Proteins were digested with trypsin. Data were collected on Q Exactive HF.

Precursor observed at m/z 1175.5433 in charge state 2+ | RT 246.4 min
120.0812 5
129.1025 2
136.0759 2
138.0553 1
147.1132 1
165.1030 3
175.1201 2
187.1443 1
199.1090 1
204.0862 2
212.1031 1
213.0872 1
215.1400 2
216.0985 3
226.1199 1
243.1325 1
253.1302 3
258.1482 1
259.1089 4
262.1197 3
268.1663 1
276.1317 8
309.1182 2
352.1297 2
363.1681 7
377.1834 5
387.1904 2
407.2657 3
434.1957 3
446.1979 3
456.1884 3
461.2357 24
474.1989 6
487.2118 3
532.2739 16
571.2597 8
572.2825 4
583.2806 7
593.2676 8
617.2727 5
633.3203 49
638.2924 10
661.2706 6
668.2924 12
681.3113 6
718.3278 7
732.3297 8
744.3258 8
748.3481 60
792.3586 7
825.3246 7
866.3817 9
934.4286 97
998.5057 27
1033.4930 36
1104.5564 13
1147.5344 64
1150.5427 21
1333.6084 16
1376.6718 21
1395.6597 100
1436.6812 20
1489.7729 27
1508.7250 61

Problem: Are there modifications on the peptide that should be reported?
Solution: Yes, the peptide is modified: oxidation on M7.

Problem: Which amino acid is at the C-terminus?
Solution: Lysine, written K.

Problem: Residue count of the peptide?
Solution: 20 residues in total.

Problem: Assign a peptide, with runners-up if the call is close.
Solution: FQTNFGM[Oxidation]ITFNVWDTAGQEK (near certain)

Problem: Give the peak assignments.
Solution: 147.1132 [y1], 461.2357 [y4], 532.2739 [y5], 633.3203 [y6], 748.3481 [y7], 934.4286 [y8], 1033.4930 [y9], 1147.5344 [y10], 1395.6597 [y12], 1508.7250 [y13], 276.1317 [b2], 377.1834 [b3], 638.2924 [b5], 129.1025 [y1-H2O], 258.1482 [y2-H2O], 387.1904 [y3-NH3], 259.1089 [b2-NH3], 474.1989 [b4-NH3], 825.3246 [b7-NH3], 187.1443 [int. IT-CO], 215.1400 [int. IT], 216.0985 [int. TN], 262.1197 [int. NF], 352.1297 [int. FGM[Oxidation]], 363.1681 [int. TNF], 120.0812 [F immonium]